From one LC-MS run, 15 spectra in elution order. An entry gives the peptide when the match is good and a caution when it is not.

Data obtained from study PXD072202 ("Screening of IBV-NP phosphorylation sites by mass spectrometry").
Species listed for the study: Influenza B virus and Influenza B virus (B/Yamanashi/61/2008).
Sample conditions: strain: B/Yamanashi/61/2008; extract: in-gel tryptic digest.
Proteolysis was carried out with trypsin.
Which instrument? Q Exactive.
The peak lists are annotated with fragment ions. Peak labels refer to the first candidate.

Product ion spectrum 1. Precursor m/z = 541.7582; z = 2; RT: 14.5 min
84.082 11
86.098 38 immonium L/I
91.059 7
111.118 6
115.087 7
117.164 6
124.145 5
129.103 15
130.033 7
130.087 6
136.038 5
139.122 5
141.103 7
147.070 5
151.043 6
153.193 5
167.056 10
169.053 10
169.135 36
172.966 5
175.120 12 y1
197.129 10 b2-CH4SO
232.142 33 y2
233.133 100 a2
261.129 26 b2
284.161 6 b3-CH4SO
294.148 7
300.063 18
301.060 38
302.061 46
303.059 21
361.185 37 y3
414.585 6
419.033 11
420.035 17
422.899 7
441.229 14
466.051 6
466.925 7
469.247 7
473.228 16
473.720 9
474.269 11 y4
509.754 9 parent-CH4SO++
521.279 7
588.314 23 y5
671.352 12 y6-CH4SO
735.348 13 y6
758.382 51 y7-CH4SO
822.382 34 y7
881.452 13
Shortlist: {"M(ox)LSM(ox)NIEGR": "99%"}
Source protein: Nucleoprotein (NP, A0A6G9JWQ2)
Observed mass: 1081.502 Da

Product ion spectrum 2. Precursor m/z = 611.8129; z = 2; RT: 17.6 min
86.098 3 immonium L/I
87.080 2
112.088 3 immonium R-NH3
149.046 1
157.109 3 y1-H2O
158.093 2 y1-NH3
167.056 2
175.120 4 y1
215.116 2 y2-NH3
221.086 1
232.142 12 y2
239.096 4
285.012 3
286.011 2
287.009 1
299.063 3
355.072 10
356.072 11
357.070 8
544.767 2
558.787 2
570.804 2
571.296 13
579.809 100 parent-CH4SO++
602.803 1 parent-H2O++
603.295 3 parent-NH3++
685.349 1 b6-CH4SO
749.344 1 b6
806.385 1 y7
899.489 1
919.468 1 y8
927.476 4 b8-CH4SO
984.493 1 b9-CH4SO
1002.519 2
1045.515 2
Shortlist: {"RM(ox)LSMNIEGR": "90%"}
Source protein: Nucleoprotein (NP, A0A6G9JWQ2)
Observed mass: 1221.611 Da

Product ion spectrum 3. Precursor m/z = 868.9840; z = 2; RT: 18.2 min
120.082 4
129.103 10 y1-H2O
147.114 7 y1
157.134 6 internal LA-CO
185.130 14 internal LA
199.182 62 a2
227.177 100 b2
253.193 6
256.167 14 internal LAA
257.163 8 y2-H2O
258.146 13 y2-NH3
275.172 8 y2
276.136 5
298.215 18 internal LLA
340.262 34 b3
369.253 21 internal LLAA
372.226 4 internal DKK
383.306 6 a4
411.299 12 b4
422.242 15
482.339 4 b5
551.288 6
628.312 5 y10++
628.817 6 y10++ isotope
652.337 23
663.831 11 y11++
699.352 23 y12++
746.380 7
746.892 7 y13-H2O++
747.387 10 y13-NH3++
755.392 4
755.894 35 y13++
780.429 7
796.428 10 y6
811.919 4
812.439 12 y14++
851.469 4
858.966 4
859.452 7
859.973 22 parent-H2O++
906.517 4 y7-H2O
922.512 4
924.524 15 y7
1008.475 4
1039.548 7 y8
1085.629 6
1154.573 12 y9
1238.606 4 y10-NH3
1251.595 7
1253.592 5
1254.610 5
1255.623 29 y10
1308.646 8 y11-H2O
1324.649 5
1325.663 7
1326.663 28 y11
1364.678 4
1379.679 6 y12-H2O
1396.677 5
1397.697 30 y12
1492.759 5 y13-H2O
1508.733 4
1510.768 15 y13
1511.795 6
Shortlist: {"ILLAATDDKKTEYQK": "99%"}
Source protein: Nucleoprotein (NP, A0A6C0S476)
Observed mass: 1735.953 Da

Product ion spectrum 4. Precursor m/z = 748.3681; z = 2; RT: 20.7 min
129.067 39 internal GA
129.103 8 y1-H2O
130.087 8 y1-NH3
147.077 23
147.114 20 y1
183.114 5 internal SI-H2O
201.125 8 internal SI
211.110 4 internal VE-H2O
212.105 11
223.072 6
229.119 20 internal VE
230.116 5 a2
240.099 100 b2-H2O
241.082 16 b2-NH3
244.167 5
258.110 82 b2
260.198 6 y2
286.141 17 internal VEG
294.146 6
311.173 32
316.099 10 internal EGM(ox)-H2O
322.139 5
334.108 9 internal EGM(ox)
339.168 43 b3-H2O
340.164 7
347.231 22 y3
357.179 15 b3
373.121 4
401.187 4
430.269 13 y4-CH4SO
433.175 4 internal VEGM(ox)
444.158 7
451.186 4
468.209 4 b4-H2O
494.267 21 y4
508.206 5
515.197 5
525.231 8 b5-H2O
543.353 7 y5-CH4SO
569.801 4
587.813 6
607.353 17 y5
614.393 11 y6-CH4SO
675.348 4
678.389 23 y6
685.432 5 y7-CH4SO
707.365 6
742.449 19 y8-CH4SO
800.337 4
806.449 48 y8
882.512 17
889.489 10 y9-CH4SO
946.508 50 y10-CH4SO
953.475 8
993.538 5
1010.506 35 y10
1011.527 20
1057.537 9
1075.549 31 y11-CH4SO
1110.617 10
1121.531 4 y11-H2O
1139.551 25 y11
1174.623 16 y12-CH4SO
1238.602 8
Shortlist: {"EQVEGM(ox)GAALM(ox)SIK": "99%"}
Source protein: Nucleoprotein (NP, A0A6G9JWQ2)
Observed mass: 1494.722 Da

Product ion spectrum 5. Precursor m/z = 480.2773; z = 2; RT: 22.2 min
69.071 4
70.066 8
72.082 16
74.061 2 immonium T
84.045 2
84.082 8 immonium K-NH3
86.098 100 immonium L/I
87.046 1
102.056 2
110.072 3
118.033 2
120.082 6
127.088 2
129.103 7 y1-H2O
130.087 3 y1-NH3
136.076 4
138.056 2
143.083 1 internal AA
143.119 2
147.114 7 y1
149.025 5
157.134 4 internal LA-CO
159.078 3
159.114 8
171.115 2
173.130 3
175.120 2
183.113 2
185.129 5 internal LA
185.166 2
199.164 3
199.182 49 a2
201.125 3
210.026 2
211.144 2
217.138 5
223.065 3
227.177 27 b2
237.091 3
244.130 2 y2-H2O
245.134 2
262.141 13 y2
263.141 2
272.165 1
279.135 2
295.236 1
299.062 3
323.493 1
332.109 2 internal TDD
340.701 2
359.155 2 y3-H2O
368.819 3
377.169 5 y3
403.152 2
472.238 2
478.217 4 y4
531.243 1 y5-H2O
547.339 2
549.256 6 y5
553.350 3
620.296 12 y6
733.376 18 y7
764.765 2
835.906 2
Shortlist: {"ILLAATDDK": "99%"}
Source protein: Nucleoprotein (NP, A0A6G9JWQ2)
Observed mass: 958.540 Da

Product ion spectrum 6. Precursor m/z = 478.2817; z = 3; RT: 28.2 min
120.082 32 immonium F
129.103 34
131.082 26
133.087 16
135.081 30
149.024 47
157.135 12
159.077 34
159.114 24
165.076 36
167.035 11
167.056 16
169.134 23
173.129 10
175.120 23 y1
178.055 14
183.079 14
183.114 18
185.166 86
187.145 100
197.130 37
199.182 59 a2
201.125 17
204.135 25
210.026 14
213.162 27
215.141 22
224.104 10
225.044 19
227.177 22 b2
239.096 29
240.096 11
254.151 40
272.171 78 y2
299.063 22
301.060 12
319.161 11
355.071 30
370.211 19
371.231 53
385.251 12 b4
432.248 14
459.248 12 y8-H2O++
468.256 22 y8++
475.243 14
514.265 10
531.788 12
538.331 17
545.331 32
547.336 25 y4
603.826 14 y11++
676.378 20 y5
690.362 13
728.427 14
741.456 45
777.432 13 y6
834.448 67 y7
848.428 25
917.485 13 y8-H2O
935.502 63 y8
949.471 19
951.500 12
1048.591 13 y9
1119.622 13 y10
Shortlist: {"ILSALTGTEFKPR": "99%"}
Source protein: Nucleoprotein (NP, A0A6M6CAP1)
Observed mass: 1431.823 Da

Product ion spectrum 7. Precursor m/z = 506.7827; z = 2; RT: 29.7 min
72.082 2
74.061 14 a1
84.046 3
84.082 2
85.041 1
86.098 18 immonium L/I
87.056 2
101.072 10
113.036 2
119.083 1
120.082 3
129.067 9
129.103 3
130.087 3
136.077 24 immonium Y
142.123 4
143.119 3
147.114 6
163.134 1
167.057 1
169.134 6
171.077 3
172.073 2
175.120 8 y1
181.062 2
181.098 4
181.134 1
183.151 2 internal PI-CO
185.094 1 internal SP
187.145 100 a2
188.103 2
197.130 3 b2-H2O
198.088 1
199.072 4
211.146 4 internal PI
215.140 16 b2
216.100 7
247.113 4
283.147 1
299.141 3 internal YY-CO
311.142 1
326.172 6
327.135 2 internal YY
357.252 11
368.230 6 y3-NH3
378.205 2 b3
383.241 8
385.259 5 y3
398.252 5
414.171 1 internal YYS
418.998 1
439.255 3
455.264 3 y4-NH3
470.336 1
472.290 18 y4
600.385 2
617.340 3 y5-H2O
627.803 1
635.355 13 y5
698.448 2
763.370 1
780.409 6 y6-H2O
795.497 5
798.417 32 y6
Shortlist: {"TIYYSPIR": "99%"}
Source protein: Nucleoprotein (NP, A0A4P8YSE5)
Observed mass: 1011.551 Da
Probable second peptide in the scan: TNPVEIPIK [z=2] - y1 147.114, b2 216.100, y3 357.252, y4 470.336, y6 698.448, y7 795.497

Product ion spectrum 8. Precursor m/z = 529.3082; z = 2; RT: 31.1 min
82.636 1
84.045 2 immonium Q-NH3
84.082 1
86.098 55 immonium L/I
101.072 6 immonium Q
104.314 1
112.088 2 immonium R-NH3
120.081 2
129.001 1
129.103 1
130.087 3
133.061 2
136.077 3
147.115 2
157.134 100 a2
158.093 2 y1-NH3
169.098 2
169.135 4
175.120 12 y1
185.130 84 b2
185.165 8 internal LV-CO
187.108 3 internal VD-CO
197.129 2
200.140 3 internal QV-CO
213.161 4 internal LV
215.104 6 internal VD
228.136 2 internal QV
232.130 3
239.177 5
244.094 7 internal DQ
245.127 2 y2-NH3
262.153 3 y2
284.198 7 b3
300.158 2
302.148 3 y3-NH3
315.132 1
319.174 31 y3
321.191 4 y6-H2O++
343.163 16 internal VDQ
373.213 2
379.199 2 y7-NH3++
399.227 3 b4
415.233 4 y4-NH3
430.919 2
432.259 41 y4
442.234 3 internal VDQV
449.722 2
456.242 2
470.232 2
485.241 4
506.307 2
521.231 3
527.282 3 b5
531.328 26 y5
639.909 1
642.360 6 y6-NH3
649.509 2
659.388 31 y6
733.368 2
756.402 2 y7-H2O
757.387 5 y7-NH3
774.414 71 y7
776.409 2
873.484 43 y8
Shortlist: {"ALVDQVIGSR": "99%"}
Source protein: Nucleoprotein (NP, A0A6G9JWQ2)
Observed mass: 1056.602 Da

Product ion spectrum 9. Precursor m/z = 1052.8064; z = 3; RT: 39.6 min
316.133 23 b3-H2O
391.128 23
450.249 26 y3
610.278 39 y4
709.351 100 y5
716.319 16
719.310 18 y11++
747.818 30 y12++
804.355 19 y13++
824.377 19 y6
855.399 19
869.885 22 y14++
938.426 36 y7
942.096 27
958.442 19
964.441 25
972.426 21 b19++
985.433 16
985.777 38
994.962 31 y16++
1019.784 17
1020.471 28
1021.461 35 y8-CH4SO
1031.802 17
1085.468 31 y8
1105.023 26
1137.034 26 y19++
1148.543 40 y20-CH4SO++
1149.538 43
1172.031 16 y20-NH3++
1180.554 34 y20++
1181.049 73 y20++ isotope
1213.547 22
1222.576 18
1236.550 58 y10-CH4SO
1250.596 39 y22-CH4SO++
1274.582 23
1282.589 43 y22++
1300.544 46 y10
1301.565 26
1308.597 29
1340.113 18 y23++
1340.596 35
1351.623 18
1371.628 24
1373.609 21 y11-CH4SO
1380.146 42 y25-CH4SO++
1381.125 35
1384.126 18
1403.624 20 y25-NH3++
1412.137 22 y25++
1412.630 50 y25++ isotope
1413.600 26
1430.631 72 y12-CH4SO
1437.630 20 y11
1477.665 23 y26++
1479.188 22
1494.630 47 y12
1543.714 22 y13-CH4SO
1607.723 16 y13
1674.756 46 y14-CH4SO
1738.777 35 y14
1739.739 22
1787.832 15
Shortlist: {"TTMGSDGFSGLNHIMIGHSQM(ox)NDVC(cam)FQR": "99%"}
Source protein: Nucleoprotein (NP, A0A6G9JWQ2)
Observed mass: 3155.397 Da

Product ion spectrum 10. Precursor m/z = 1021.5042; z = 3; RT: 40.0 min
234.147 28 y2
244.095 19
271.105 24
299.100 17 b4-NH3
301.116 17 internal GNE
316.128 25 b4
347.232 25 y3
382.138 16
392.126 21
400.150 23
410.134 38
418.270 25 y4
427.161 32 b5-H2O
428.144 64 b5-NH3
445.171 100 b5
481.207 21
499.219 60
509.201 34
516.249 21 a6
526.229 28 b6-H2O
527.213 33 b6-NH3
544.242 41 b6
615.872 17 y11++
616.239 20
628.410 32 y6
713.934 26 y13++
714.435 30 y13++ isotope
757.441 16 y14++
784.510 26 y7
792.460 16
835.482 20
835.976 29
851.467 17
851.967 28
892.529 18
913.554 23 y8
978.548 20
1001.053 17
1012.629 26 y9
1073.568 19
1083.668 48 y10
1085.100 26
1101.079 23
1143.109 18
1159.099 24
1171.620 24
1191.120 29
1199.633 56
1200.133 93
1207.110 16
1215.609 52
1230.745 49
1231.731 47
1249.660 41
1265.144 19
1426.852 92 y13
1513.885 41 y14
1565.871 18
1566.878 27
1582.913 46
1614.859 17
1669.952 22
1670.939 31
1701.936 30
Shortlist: {"SGGNEVSGDGGSGQISC(cam)SPVFAVERPIALSK": "90%"}
Source protein: Nucleoprotein (NP, Q9W9U6)
Observed mass: 3061.491 Da

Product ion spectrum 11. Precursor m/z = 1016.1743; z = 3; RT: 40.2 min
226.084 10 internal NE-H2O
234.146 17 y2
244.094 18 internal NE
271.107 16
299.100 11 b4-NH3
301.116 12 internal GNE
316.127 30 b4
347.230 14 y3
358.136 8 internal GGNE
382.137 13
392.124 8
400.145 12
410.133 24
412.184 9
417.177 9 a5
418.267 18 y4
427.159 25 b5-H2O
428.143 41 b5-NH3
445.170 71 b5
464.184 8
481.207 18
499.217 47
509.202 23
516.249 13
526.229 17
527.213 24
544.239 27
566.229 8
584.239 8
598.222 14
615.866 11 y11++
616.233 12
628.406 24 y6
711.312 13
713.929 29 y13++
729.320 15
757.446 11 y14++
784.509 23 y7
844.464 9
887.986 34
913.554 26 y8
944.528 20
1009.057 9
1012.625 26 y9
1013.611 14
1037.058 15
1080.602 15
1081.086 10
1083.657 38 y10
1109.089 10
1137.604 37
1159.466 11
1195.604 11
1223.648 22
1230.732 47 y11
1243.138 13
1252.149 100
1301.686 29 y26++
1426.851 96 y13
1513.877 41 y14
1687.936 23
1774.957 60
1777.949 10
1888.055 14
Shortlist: {"SGGNEIGGDGGSGQISC(cam)SPVFAVERPIALSK": "90%"}
Source protein: Nucleoprotein (NP, A0A346MLC8)
Observed mass: 3045.501 Da

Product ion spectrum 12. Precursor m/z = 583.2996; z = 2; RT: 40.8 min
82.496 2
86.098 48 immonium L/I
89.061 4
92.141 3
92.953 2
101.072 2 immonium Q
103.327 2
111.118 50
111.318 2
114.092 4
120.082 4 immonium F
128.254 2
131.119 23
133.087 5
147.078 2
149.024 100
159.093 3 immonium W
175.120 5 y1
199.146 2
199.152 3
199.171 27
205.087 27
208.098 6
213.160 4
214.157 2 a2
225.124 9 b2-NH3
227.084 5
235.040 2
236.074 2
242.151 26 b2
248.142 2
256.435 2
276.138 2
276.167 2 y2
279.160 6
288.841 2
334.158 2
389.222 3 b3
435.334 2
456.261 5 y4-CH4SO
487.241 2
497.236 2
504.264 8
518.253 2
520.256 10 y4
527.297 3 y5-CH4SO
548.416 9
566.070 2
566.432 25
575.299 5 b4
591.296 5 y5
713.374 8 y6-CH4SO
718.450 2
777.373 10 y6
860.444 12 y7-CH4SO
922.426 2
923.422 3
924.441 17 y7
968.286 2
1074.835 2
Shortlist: {"LQFWAPM(ox)TR": "98%"}
Source protein: Nucleoprotein (NP, A0A6G9JWQ2)
Observed mass: 1164.585 Da

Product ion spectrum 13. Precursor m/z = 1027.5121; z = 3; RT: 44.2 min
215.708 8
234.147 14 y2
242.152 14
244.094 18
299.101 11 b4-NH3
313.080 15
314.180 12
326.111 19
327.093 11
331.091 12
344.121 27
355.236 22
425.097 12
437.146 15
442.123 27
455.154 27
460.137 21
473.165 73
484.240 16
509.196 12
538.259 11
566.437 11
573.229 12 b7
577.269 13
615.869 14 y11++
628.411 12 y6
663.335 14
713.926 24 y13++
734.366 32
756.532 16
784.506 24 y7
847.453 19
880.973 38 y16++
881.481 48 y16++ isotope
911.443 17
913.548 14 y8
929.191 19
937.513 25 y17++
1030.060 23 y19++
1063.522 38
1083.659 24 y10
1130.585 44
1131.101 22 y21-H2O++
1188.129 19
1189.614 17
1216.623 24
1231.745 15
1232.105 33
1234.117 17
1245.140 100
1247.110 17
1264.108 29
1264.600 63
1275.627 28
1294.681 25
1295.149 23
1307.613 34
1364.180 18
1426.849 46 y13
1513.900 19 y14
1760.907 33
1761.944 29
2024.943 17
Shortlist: {"SGGNEAGGDGGYGQISC(cam)SPVFAVERPIALSK": "90%"}
Source protein: Nucleoprotein (NP, A0A2Z4X9V7)
Observed mass: 3079.514 Da

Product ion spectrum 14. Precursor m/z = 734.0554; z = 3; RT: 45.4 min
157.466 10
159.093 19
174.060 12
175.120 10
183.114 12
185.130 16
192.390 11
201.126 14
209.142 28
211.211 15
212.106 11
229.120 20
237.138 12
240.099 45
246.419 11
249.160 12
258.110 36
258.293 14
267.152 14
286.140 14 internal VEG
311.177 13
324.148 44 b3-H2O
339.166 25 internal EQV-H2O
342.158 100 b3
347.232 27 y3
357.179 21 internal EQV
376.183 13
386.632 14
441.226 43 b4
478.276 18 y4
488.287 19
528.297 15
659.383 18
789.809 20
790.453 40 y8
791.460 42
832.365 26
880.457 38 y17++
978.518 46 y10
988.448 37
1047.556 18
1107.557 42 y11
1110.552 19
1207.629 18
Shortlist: {"GFHVPAKEQVEGMGAALMSIK": "90%"}
Source protein: Nucleoprotein (NP, A0A6G9JWQ2)
Observed mass: 2199.144 Da

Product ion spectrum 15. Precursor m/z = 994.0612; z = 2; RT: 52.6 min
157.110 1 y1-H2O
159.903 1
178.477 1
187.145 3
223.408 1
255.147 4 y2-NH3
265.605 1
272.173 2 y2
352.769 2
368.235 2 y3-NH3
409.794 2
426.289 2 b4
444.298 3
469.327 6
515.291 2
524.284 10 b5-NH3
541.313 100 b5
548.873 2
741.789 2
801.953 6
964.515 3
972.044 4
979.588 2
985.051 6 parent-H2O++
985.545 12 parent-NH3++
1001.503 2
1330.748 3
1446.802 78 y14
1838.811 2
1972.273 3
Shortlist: {"RVGLDPSLISTFAGSTIPR": "30%", "RVGLDPSLISTFAGSTLPR": "30%"}
Leucine and isoleucine cannot be told apart here.
Observed mass: 1986.108 Da